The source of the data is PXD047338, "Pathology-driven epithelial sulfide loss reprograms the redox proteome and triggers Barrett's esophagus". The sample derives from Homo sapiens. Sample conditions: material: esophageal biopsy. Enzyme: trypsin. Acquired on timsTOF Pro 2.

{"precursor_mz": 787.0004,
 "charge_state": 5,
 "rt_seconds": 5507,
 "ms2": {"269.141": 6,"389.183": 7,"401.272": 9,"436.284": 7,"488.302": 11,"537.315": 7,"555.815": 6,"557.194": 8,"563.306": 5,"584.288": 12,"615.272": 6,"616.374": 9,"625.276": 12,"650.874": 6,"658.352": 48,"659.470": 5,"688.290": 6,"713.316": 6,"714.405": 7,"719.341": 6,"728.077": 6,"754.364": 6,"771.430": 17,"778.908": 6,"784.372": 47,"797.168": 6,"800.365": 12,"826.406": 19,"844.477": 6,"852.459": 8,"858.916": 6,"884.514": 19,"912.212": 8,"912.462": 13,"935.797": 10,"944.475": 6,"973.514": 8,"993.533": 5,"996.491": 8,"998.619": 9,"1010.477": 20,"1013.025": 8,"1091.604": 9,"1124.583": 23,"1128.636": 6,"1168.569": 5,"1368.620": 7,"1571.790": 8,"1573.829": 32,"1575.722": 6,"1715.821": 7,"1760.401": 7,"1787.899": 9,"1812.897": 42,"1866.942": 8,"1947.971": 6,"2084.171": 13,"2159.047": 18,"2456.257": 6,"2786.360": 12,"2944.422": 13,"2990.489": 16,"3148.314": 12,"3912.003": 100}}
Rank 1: QASASERLPSVEEAEVPKPLPPASKDEDEDIQSILR
Match confidence: 60%
Next best: none close
Precursor neutral mass: 3929.966 Da
Fragment ions:
- int. PKPL, 436.28
- y5, 616.37
- b7-NH3, 713.32
- b14-H2O++, 719.34
- b15-NH3++, 784.37
- b8-NH3, 826.41
- y7, 844.48
- y25+++, 935.80
- y8, 973.51
- b10-NH3, 1010.48
- y20++, 1124.58
- y15, 1715.82
- y16, 1812.90